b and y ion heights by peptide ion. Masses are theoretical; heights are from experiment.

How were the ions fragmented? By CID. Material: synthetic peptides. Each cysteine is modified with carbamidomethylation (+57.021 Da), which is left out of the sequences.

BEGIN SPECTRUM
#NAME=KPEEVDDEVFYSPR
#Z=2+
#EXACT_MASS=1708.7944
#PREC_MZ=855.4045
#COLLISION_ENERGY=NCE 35
m/z height Annotation
272.172 60 y2
355.198 50 b3
359.204 230 y3
407.185 20 b7^2
471.706 30 b8^2
484.240 60 b4
522.267 260 y4
583.309 140 b5
669.336 649 y5
678.309 10 y11^2
698.336 430 b6
742.831 20 y12^2
768.404 400 y6
791.357 849 y13^2
813.362 500 b7
897.446 999 y7
942.405 140 b8
1012.473 959 y8
1041.474 220 b9
1127.500 879 y9
1188.542 130 b10
1226.569 500 y10
1351.605 190 b11
1355.611 869 y11
1438.637 110 b12
1484.654 669 y12
1535.690 10 b13
1581.707 470 y13
END SPECTRUM

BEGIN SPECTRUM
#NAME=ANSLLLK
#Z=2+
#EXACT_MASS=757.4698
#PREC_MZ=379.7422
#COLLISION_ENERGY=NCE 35
m/z height Annotation
147.113 214 y1
186.087 321 b2
260.197 178 y2
273.119 71 b3
344.224 71 y6^2
373.281 250 y3
486.365 107 y4
499.287 71 b5
573.397 999 y5
612.372 107 b6
687.440 107 y6
END SPECTRUM

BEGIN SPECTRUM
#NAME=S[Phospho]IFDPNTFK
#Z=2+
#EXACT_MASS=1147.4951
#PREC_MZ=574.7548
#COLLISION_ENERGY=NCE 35
m/z height Annotation
255.140 340 y4^2
281.090 220 b2
294.181 559 y2
303.666 50 y5^2
361.179 30 y6^2
395.229 80 y3
428.158 579 b3
434.714 280 y7^2
491.256 80 y8^2
509.272 140 y4
543.185 789 b4
606.325 999 y5
640.238 20 b5
721.352 849 y6
754.281 60 b6
855.328 60 b7
868.420 899 y7
981.504 10 y8
1002.397 90 b8
END SPECTRUM